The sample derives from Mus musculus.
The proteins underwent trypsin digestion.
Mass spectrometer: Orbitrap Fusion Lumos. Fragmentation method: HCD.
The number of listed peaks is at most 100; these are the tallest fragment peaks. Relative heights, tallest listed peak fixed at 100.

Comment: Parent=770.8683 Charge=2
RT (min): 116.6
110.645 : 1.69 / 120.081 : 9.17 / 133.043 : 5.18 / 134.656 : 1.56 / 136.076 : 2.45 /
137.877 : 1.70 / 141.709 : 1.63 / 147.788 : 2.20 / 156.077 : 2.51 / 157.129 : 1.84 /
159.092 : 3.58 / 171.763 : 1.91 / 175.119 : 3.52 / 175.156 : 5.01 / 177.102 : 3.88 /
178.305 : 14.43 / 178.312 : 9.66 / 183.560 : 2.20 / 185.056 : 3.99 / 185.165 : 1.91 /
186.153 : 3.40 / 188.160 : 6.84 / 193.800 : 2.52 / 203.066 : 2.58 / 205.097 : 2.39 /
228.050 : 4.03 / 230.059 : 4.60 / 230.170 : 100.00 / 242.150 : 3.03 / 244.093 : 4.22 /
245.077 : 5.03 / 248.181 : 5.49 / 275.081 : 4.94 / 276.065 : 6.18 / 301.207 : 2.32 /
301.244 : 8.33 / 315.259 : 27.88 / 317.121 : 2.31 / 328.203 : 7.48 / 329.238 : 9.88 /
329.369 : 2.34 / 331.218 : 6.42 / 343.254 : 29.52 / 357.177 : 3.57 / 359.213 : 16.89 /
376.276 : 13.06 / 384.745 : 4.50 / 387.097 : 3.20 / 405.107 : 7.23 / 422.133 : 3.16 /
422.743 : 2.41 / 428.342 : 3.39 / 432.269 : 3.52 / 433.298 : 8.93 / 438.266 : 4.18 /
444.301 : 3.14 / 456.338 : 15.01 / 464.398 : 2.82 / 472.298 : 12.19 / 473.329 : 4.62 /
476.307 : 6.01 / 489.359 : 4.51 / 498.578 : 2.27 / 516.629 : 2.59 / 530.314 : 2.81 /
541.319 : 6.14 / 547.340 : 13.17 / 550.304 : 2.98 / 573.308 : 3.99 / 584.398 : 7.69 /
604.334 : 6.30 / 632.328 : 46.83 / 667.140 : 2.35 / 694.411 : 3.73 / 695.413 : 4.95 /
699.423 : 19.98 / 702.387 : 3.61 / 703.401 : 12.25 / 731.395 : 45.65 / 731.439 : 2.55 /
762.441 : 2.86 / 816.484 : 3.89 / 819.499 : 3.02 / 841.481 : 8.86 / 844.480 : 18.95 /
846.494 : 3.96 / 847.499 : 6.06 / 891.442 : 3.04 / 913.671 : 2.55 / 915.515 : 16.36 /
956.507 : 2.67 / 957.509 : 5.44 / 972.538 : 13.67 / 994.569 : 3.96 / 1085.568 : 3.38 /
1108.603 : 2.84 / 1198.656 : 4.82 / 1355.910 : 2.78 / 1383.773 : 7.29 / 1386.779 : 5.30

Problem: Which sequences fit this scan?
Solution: (+229.16)-EIC(+57.02)VLAGFC(+57.02)NE
Assignment confidence: 0.99

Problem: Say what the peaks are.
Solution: 120.081: imm(F), 133.043: imm(C(cam)), 230.170: whole tag, 242.150: internal LAG, 244.093: y2-H2O, 245.077: y2-NH3, 331.218: a1, 359.213: b1, 405.107: y3-NH3, 422.133: y3, 444.301: a2, 472.298: b2, 604.334: a3, 632.328: b3, 703.401: a4, 731.395: b4, 816.484: a5, 844.480: b5, 915.515: b6, 972.538: b7

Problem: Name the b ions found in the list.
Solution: b1, b2, b3, b4, b5, b6 and b7.

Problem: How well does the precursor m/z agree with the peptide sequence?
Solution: The computed m/z is 770.8705; the error is therefore -2.9 ppm.